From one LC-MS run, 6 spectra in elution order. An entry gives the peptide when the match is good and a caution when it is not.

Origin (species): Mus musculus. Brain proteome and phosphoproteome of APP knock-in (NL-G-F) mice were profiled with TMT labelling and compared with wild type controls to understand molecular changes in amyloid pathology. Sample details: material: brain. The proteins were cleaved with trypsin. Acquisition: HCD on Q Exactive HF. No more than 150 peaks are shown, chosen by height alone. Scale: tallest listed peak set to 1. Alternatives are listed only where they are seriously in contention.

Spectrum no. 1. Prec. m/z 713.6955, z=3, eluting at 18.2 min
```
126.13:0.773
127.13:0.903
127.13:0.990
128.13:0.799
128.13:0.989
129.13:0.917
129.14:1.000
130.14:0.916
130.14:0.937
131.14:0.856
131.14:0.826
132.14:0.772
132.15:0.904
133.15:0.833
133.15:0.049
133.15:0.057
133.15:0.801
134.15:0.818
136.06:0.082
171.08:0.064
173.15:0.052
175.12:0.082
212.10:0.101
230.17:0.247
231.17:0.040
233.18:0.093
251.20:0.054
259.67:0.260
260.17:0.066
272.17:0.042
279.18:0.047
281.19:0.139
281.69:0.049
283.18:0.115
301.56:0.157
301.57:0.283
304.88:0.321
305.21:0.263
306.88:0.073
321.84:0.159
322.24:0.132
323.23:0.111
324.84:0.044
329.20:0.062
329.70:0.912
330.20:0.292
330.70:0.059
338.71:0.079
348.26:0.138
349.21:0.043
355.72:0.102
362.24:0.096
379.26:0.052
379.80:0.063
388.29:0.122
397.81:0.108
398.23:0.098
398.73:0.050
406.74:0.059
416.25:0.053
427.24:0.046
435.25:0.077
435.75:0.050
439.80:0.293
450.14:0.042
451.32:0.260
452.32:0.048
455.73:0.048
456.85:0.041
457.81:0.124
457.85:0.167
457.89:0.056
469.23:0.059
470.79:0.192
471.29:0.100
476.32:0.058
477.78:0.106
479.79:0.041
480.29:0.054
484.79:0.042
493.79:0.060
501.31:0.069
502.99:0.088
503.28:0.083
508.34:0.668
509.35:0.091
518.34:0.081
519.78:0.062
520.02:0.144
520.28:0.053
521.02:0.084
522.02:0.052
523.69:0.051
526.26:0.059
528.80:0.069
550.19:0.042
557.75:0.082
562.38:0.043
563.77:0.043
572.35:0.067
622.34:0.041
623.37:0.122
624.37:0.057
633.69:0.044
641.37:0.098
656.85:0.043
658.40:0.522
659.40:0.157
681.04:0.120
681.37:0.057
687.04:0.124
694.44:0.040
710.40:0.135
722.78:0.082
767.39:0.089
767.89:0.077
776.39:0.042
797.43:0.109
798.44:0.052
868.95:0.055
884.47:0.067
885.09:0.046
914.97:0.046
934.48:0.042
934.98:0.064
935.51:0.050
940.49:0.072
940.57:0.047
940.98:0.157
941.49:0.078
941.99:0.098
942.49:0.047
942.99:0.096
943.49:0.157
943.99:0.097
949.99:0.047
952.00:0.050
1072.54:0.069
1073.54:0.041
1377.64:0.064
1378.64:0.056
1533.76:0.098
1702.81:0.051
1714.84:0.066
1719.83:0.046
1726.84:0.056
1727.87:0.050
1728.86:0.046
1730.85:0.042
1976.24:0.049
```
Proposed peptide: (tmtpro)-GRAS(ph)PGGVSTSSSDGK(tmtpro) via the M+1 peak
Confidence in the match: 0.98
Modifications: a TMTpro tag on the N-terminus, phosphorylation on S4 and a TMTpro tag on K16
Explained intensity: 69%
Source protein: Atrophin-1 (Atn1, O35126)
Taxon: Mus musculus
Fragment matches: 126.13 reporter ion, 127.13 reporter ion, 127.13 reporter ion, 128.13 reporter ion, 128.13 reporter ion, 129.13 reporter ion, 129.14 reporter ion, 130.14 reporter ion, 130.14 reporter ion, 131.14 reporter ion, 131.14 reporter ion, 132.14 reporter ion, 132.15 reporter ion, 133.15 reporter ion, 133.15 reporter ion, 133.15 reporter ion, 133.15 reporter ion, 134.15 reporter ion, 212.10 int. PGG, 259.67 b2(2+), 260.17 b2(2+)+i, 305.21 tag ion, 329.70 b4-H3PO4(2+), 330.20 b4-H3PO4(2+)+i, 330.70 b4-H3PO4(2+)+2i, 362.24 b1, 406.74 b6-H3PO4(2+), 435.25 b7-H3PO4(2+), 435.75 b7-H3PO4(2+)+i, 451.32 y1, 452.32 y1+i, 455.73 b6(2+), 484.79 b8-H3PO4(2+), 501.31 b2-NH3, 508.34 y2, 509.35 y2+i, 518.34 b2, 572.35 b3-NH3, 622.34 b11-H3PO4(2+), 623.37 y3, 624.37 y3+i, 658.40 b4-H3PO4, 659.40 b4-H3PO4+i, 710.40 y4, 797.43 y5, 798.44 y5+i, 884.47 y6, 1072.54 y8, 1073.54 y8+i

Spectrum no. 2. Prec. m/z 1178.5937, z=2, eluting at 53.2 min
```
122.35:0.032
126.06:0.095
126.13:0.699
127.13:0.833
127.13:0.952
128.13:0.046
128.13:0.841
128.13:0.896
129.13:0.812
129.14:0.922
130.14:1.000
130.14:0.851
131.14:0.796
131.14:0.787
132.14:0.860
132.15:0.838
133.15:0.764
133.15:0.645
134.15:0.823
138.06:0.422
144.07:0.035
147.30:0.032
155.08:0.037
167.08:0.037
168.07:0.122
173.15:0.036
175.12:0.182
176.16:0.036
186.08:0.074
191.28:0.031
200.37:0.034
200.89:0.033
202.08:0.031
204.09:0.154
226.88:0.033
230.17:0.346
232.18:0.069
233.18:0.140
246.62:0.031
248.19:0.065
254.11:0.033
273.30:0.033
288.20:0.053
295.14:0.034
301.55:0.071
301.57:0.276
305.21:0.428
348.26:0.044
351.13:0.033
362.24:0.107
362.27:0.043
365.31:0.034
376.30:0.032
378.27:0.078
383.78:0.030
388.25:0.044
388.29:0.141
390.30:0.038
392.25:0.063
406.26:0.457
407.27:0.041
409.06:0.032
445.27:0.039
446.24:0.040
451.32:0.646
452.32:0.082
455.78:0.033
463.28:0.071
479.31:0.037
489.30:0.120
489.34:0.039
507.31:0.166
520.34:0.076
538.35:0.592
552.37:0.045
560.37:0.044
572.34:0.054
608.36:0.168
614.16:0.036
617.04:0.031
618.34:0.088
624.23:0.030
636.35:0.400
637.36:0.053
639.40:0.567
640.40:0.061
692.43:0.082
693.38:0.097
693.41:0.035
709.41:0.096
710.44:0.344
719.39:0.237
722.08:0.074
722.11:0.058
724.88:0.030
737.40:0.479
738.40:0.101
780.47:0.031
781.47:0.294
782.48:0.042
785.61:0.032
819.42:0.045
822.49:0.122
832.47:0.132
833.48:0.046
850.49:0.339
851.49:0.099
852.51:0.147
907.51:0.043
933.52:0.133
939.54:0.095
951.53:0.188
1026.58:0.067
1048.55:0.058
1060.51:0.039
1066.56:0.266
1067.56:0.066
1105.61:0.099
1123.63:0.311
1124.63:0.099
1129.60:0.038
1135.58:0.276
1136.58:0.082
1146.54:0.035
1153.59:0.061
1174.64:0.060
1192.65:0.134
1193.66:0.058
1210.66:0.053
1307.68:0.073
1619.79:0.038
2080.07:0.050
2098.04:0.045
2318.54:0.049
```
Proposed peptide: (tmtpro)-TTETLTDS(ph)PSSAAATSK(tmtpro)
Confidence in the match: 0.98
Modifications: a TMTpro tag on the N-terminus, phosphorylation on S8 and a TMTpro tag on K17
Explained intensity: 83%
Source protein: Protein piccolo (Pclo, Q9QYX7)
Taxon: Mus musculus
Fragment matches: 126.13 reporter ion, 127.13 reporter ion, 127.13 reporter ion, 128.13 reporter ion, 128.13 reporter ion, 128.13 reporter ion, 129.13 reporter ion, 129.14 reporter ion, 130.14 reporter ion, 130.14 reporter ion, 131.14 reporter ion, 131.14 reporter ion, 132.14 reporter ion, 132.15 reporter ion, 133.15 reporter ion, 133.15 reporter ion, 134.15 reporter ion, 305.21 tag ion, 378.27 a1, 406.26 b1, 407.27 b1+i, 451.32 y1, 452.32 y1+i, 479.31 a2, 489.30 b2-H2O, 507.31 b2, 520.34 y2-H2O, 538.35 y2, 608.36 a3, 618.34 b3-H2O, 636.35 b3, 637.36 b3+i, 639.40 y3, 640.40 y3+i, 692.43 y4-H2O, 693.41 y4-NH3, 709.41 a4, 710.44 y4, 719.39 b4-H2O, 737.40 b4, 738.40 b4+i, 781.47 y5, 782.48 y5+i, 822.49 a5, 832.47 b5-H2O, 833.48 b5-H2O+i, 850.49 b5, 851.49 b5+i, 852.51 y6, 933.52 b6-H2O, 939.54 y7, 951.53 b6, 1026.58 y8, 1048.55 b7-H2O, 1066.56 b7, 1067.56 b7+i, 1105.61 y9-H2O, 1123.63 y9, 1124.63 y9+i, 1129.60 precursor-H3PO4(2+), 1135.58 b8-H3PO4, 1136.58 b8-H3PO4+i, 1192.65 y10-H3PO4, 1193.66 y10-H3PO4+i, 1307.68 y11-H3PO4, 1619.79 y13

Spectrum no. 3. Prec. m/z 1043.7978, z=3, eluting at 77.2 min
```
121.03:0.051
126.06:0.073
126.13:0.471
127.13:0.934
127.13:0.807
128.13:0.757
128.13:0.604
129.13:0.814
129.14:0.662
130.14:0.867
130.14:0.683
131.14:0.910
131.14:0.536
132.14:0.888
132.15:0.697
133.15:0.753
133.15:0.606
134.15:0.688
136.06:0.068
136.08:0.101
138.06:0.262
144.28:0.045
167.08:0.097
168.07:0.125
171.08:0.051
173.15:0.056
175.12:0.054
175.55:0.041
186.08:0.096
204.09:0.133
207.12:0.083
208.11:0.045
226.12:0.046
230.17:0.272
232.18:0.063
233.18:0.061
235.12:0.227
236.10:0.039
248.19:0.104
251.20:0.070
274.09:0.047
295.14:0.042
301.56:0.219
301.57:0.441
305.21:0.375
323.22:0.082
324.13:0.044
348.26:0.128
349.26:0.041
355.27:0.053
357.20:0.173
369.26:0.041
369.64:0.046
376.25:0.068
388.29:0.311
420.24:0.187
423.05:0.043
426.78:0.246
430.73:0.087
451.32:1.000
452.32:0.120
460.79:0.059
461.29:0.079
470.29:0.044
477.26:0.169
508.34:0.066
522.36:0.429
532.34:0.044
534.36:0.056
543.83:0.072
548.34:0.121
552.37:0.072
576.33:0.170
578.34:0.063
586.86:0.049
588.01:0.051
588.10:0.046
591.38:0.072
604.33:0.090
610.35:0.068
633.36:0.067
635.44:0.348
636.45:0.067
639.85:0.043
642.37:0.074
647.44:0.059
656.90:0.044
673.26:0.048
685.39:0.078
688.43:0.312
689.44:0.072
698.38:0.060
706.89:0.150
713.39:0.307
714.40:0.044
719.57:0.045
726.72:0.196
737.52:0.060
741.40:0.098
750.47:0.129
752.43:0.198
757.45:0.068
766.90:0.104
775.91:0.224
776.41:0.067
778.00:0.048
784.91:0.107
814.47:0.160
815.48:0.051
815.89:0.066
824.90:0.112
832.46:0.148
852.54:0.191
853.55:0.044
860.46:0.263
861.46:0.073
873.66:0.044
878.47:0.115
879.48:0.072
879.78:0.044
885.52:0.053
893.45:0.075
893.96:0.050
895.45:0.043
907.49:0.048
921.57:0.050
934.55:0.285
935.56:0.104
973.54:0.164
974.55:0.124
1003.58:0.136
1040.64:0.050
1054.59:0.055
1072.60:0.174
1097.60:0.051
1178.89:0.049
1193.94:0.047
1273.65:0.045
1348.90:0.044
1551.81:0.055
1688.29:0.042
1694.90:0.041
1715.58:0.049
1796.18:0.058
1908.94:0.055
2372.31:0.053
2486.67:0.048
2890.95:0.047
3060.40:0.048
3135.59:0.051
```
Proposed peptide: (tmtpro)-K(tmtpro)DS(ph)FSQESS(ph)PS(ph)S(ph)PSDLAK(tmtpro)
Confidence in the match: 0.30
Not ruled out: (tmtpro)-K(tmtpro)DSFS(ph)QESS(ph)PS(ph)S(ph)PSDLAK(tmtpro) (confidence 0.20); (tmtpro)-K(tmtpro)DS(ph)FSQES(ph)S(ph)PSS(ph)PSDLAK(tmtpro) (confidence 0.20); (tmtpro)-K(tmtpro)DSFS(ph)QES(ph)S(ph)PSS(ph)PSDLAK(tmtpro) (confidence 0.15)
Source protein: Protein piccolo (Pclo, Q9QYX7)
Taxon: Mus musculus
Fragment matches (best match): 126.13 reporter ion, 127.13 reporter ion, 127.13 reporter ion, 128.13 reporter ion, 128.13 reporter ion, 129.13 reporter ion, 129.14 reporter ion, 130.14 reporter ion, 130.14 reporter ion, 131.14 reporter ion, 131.14 reporter ion, 132.14 reporter ion, 132.15 reporter ion, 133.15 reporter ion, 133.15 reporter ion, 134.15 reporter ion, 305.21 tag ion, 369.26 b1(2+), 426.78 b2(2+), 451.32 y1, 452.32 y1+i, 461.29 b3-H3PO4(2+), 522.36 y2, 578.34 b5-H3PO4(2+), 635.44 y3, 636.45 y3+i, 642.37 b6-H3PO4(2+), 706.89 b7-H3PO4(2+), 737.52 b1, 750.47 y4, 852.54 b2, 853.55 b2+i, 921.57 b3-H3PO4, 934.55 y6, 935.56 y6+i, 1003.58 y7-H3PO4

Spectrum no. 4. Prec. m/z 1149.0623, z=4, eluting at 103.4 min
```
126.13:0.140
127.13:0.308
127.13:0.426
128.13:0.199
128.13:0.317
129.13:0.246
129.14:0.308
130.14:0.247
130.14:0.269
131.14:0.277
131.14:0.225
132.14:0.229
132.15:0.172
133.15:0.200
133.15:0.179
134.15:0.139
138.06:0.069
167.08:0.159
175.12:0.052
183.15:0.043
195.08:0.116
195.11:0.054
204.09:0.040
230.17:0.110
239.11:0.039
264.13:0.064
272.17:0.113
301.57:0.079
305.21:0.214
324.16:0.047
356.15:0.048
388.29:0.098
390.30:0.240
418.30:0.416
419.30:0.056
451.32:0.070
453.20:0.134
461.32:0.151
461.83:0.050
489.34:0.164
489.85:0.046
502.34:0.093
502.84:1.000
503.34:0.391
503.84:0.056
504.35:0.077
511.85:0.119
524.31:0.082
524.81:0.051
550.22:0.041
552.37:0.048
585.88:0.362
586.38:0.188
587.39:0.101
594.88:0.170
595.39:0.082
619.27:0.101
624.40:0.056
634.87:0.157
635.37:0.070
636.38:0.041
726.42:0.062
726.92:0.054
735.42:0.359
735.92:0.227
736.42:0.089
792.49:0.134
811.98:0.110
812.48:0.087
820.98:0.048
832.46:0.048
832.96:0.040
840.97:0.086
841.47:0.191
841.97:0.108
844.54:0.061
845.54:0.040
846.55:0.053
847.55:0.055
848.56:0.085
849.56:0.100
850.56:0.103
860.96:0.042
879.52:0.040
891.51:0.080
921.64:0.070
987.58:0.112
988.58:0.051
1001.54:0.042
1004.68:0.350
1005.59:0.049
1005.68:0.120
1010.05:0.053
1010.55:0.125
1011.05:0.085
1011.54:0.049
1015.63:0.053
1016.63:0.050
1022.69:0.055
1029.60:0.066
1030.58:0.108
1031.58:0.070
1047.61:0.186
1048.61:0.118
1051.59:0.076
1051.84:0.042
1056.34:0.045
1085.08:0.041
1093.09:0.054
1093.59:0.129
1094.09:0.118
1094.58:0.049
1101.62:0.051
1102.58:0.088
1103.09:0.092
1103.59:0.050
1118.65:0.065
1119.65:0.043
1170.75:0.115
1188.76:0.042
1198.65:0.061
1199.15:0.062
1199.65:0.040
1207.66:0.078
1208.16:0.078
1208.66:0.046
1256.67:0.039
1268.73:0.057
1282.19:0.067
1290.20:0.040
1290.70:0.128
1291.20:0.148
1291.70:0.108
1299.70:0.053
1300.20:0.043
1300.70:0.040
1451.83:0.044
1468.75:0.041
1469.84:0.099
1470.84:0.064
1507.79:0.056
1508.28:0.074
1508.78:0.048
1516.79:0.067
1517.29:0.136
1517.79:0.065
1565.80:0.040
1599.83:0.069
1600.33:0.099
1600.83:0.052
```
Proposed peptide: (tmtpro)-IAK(tmtpro)TPS(ph)PPEEPS(ph)PLPS(ph)PTAS(ph)PNHTLAPASPAPVRPR
Confidence in the match: 0.55
Not ruled out: (tmtpro)-IAK(tmtpro)TPS(ph)PPEEPS(ph)PLPS(ph)PT(ph)ASPNHTLAPASPAPVRPR (confidence 0.10); (tmtpro)-IAK(tmtpro)T(ph)PSPPEEPS(ph)PLPS(ph)PTAS(ph)PNHTLAPASPAPVRPR (confidence 0.10)
Fragment matches (best match): 126.13 reporter ion, 127.13 reporter ion, 127.13 reporter ion, 128.13 reporter ion, 128.13 reporter ion, 129.13 reporter ion, 129.14 reporter ion, 130.14 reporter ion, 130.14 reporter ion, 131.14 reporter ion, 131.14 reporter ion, 132.14 reporter ion, 132.15 reporter ion, 133.15 reporter ion, 133.15 reporter ion, 134.15 reporter ion, 175.12 y1, 195.11 int. PP, 239.11 int. HT, 272.17 y2, 305.21 tag ion, 324.16 int. PPE, 356.15 int. PEE, 390.30 a1, 418.30 b1, 419.30 b1+i, 453.20 int. PPEE, 461.32 b3(2+), 461.83 b3(2+)+i, 489.34 b2, 502.84 b4-H2O(2+), 503.34 b4-H2O(2+)+i, 503.84 b4-H2O(2+)+2i, 504.35 int. AK(tmtpro), 511.85 b4(2+), 524.31 y10(2+), 524.81 y10(2+)+i, 594.88 b6-H3PO4(2+), 595.39 b6-H3PO4(2+)+i, 624.40 y5, 634.87 b6-H2O(2+), 635.37 b6-H2O(2+)+i, 726.42 y14-H2O(2+), 726.92 y14-H2O(2+)+i, 735.42 y14(2+), 735.92 y14(2+)+i, 736.42 y14(2+)+2i, 792.49 y7, 820.98 b10-H3PO4(2+), 832.46 y16-NH3(2+), 832.96 y16-NH3(2+)+i, 840.97 y16(2+), 860.96 b10-H2O(2+), 879.52 y8, 921.64 b3, 1001.54 b13-H3PO4(2+), 1004.68 b4-H2O, 1005.68 b4-H2O+i, 1010.05 y20-H3PO4(2+), 1010.55 y20-H3PO4(2+)+i, 1011.05 y20-H3PO4(2+)+2i, 1022.69 b4, 1029.60 y10-H2O, 1030.58 y10-NH3, 1031.58 y10-NH3+i, 1047.61 y10, 1048.61 y10+i, 1101.62 y11-NH3, 1118.65 y11, 1119.65 y11+i, 1188.76 b6-H3PO4, 1268.73 b6-H2O, 1451.83 y14-H2O, 1469.84 y14, 1470.84 y14+i

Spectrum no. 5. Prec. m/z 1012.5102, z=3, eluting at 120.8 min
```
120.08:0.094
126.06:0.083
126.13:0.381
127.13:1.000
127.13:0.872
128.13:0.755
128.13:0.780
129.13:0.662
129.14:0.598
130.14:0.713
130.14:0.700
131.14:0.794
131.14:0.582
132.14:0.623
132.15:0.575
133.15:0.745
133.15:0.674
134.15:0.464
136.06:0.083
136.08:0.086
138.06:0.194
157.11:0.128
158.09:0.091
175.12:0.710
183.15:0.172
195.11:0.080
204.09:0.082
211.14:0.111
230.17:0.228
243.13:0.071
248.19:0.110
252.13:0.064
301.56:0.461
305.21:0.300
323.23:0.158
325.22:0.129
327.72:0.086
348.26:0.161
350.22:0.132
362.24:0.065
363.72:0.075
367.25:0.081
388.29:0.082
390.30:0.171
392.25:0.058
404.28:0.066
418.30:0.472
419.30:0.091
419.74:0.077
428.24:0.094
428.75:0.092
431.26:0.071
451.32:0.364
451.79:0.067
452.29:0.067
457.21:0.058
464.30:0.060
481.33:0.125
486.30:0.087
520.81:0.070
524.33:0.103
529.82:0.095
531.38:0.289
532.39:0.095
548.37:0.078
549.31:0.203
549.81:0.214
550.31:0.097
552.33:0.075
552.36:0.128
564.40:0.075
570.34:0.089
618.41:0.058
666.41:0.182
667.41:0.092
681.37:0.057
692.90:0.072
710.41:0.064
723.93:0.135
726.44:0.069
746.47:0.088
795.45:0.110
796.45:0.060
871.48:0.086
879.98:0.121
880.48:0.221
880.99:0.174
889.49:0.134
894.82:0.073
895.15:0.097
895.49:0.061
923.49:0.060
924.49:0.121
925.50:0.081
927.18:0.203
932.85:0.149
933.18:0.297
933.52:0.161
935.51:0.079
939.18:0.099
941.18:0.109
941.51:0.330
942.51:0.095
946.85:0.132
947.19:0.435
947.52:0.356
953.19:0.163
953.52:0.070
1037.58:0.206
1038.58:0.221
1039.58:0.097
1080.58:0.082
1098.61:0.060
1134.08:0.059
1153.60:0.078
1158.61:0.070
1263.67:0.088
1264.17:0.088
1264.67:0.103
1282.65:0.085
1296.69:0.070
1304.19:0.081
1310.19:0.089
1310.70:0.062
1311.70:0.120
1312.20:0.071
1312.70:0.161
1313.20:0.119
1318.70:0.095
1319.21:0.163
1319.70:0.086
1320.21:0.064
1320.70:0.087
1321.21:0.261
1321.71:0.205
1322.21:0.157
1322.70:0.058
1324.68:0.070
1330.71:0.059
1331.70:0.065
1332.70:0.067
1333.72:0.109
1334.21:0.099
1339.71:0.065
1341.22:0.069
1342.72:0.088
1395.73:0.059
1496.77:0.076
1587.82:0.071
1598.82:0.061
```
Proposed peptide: (tmtpro)-LISQRS(ph)SLET(ph)LEDIEENAPLRR via the M+2 peak
Confidence in the match: 0.60
Not ruled out: (tmtpro)-LISQRSS(ph)LET(ph)LEDIEENAPLRR via the M+2 peak (confidence 0.20); (tmtpro)-LISQRS(ph)S(ph)LETLEDIEENAPLRR via the M+2 peak (confidence 0.15)
Source protein: CDK5 and ABL1 enzyme substrate 1 (Cables1, Q9ESJ1)
Taxon: Mus musculus
Fragment matches (best match): 126.13 reporter ion, 127.13 reporter ion, 127.13 reporter ion, 128.13 reporter ion, 128.13 reporter ion, 129.13 reporter ion, 129.14 reporter ion, 130.14 reporter ion, 130.14 reporter ion, 131.14 reporter ion, 131.14 reporter ion, 132.14 reporter ion, 132.15 reporter ion, 133.15 reporter ion, 133.15 reporter ion, 134.15 reporter ion, 157.11 y1-H2O, 158.09 y1-NH3, 175.12 y1, 305.21 tag ion, 363.72 y6(2+), 367.25 int. PLR, 390.30 a1, 418.30 b1, 419.30 b1+i, 428.24 y7(2+), 428.75 y7(2+)+i, 451.79 b5(2+), 452.29 b5(2+)+i, 486.30 b6-H3PO4(2+), 524.33 y4-NH3, 529.82 b7-H3PO4(2+), 531.38 b2, 532.39 b2+i, 549.31 y9(2+), 549.81 y9(2+)+i, 550.31 y9(2+)+2i, 618.41 b3, 726.44 y6, 746.47 b4, 1080.58 y9-NH3

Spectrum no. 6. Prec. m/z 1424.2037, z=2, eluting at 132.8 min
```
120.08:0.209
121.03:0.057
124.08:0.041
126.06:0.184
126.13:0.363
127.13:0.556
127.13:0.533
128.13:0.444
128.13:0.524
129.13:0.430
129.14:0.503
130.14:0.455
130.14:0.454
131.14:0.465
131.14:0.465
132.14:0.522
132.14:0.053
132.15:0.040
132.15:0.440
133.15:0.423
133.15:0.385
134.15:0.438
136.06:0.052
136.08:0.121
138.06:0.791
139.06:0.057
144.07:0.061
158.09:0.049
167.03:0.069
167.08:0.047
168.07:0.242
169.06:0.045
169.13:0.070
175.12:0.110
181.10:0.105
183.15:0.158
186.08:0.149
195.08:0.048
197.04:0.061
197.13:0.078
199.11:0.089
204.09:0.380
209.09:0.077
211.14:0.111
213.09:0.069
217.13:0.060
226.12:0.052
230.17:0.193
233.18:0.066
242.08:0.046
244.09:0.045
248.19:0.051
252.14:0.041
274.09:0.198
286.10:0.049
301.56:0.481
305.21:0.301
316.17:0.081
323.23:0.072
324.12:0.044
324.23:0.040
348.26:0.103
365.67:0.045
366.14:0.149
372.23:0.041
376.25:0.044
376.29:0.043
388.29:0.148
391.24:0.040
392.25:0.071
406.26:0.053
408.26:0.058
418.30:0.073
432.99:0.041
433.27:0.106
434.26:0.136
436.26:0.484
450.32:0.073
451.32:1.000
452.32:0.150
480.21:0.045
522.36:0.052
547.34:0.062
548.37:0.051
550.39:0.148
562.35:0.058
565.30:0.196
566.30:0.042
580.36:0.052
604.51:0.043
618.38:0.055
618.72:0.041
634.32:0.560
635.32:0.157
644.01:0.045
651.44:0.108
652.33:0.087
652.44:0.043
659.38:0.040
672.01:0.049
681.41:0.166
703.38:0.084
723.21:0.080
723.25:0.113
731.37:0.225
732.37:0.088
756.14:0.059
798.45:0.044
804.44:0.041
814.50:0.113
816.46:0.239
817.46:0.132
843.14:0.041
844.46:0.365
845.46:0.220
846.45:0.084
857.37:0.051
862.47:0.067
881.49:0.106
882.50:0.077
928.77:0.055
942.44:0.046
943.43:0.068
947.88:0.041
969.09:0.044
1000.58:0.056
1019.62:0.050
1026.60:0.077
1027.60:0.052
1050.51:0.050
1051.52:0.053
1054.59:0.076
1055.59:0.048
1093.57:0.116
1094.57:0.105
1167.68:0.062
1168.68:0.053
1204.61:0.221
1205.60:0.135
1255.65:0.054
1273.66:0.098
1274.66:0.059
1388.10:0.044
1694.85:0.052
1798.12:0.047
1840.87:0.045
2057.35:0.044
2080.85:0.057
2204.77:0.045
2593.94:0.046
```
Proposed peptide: (tmtpro)-MES(ph)PIPILPLPT(ph)PDAETEK(tmtpro) via the M+1 peak
Confidence in the match: 0.90
Modifications: a TMTpro tag on the N-terminus, phosphorylation on S3, phosphorylation on T12 and a TMTpro tag on K19
Explained intensity: 57%
Fragment matches: 126.13 reporter ion, 127.13 reporter ion, 127.13 reporter ion, 128.13 reporter ion, 128.13 reporter ion, 129.13 reporter ion, 129.14 reporter ion, 130.14 reporter ion, 130.14 reporter ion, 131.14 reporter ion, 131.14 reporter ion, 132.14 reporter ion, 132.14 reporter ion, 132.15 reporter ion, 132.15 reporter ion, 133.15 reporter ion, 133.15 reporter ion, 134.15 reporter ion, 305.21 tag ion, 324.23 int. IPI, 408.26 a1, 436.26 b1, 451.32 y1, 452.32 y1+i, 562.35 y2-H2O, 565.30 b2, 566.30 b2+i, 580.36 y2, 634.32 b3-H3PO4, 635.32 b3-H3PO4+i, 681.41 y3, 731.37 b4-H3PO4, 732.37 b4-H3PO4+i, 844.46 b5-H3PO4, 845.46 b5-H3PO4+i, 881.49 y5, 882.50 y5+i, 942.44 b5, 1054.59 b7-H3PO4, 1055.59 b7-H3PO4+i, 1093.57 y7, 1094.57 y7+i, 1167.68 b8-H3PO4, 1168.68 b8-H3PO4+i, 1273.66 y9-H3PO4, 1274.66 y9-H3PO4+i, 1694.85 y12